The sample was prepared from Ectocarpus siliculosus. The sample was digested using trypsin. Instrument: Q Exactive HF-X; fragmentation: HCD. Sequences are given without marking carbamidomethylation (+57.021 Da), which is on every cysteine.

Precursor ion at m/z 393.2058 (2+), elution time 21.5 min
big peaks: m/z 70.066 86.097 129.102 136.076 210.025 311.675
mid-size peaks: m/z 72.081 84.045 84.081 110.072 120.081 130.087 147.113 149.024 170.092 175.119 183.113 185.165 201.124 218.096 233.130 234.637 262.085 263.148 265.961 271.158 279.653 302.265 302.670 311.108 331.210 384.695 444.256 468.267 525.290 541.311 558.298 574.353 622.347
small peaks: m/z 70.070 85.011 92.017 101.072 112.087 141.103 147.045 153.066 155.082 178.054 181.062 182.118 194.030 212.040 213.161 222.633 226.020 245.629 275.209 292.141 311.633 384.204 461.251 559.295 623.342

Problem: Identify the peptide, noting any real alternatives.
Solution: YPGHGVR
ID confidence: 0.98

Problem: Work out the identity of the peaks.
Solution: {"311.675": "y6++", "136.076": "Imm-Y", "70.066": "Imm-P", "525.290": "y5+", "234.637": "y4++", "175.119": "y1+", "72.081": "Imm-V", "110.072": "Imm-H", "331.210": "y3+", "263.148": "y5++", "622.347": "y6+", "233.130": "a2+", "468.267": "y4+", "384.695": "precursor-NH3++", "112.087": "Imm-R-NH3", "155.082": "PG internal", "292.141": "PGH internal", "384.204": "precursor-H2O++"}